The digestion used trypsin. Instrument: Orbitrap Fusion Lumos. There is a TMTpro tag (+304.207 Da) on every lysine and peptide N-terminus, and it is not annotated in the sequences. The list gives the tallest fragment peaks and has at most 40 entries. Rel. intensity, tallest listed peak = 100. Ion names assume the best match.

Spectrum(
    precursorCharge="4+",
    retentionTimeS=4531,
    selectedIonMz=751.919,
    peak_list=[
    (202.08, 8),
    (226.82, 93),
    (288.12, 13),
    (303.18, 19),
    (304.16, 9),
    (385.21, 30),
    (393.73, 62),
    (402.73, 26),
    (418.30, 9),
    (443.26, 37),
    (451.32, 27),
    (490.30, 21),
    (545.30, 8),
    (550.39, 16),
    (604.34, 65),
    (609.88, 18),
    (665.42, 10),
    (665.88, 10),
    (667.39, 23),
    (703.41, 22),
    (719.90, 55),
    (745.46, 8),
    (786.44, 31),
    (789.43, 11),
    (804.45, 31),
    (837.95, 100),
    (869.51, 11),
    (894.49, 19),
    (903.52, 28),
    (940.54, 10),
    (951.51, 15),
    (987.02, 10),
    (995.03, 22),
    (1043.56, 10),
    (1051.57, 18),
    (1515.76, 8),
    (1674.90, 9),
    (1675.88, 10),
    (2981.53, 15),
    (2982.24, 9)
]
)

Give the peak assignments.
303.18 → y2
545.30 → y4
609.88 → y7^2
667.39 → y8^2
789.43 → y10^2
1674.90 → y11
837.95 → y11^2
894.49 → y12^2
951.51 → y13^2
995.03 → y14^2
1051.57 → y15^2
490.30 → b2
604.34 → b3
703.41 → b4
804.45 → b5
903.52 → b6
786.44 → b5-18
202.08 → SN internal

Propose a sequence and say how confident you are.
GQNVTVISNLPEDDIKQLEQR (secure)

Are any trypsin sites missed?
1 in total, after K16.

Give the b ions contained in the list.
b2, b3, b4, b5 and b6.